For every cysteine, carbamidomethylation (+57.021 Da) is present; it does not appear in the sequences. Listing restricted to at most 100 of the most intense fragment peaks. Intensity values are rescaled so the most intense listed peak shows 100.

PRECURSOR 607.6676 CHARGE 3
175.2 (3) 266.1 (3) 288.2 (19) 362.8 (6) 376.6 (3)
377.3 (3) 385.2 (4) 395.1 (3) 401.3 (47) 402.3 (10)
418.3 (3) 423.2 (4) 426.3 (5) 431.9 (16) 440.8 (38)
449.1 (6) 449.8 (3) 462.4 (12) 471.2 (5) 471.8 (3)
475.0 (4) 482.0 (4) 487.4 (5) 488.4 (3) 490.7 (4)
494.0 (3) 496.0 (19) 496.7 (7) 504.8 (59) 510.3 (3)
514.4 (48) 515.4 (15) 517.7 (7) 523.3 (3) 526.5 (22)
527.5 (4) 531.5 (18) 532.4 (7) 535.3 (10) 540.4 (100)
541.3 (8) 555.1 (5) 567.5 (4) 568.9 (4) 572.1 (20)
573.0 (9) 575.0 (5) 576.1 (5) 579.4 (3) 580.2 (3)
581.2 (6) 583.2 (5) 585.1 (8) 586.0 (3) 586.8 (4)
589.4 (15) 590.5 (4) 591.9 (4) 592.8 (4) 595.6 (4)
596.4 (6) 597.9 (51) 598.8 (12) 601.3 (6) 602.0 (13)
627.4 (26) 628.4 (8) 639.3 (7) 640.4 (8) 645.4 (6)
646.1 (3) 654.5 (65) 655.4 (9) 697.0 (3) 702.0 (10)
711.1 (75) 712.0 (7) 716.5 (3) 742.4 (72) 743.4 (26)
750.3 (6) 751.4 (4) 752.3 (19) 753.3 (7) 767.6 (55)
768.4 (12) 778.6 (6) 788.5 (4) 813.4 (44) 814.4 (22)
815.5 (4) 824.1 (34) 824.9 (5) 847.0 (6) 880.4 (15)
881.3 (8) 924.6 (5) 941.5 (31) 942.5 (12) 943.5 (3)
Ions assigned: 175.2 y1; 288.2 y2; 401.3 y3; 514.4 y4; 627.4 y5; 742.4 y6; 813.4 y7; 941.5 y8; 471.2 y8^2; 535.3 y9^2; 847.0 y14^2; 266.1 b2; 395.1 b3; 510.3 b4; 639.3 b5; 752.3 b6; 880.4 b7; 440.8 b7^2; 504.8 b8^2; 540.4 b9^2; 597.9 b10^2; 654.5 b11^2; 711.1 b12^2; 767.6 b13^2; 824.1 b14^2; 462.4 y8-18^2; 702.0 b12-18^2; 402.3 y3 M+1; 515.4 y4 M+1; 628.4 y5 M+1; 743.4 y6 M+1; 753.3 b6 M+1; 814.4 y7 M+1; 881.3 b7 M+1; 942.5 y8 M+1
Top candidate: KHEDEIQQADLLLIR (prob. 99%)
Intensity explained: 70%; Bonds covered: 14 of 14; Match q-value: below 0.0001; Neutral mass: 1819.981 Da; Order taken from the database: none

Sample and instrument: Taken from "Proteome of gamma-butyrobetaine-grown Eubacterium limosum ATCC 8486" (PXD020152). The sample derives from Eubacterium limosum. Cleaved with trypsin. Instrument of acquisition: Orbitrap Fusion. Expect fragment mass errors of up to 0.5 m/z.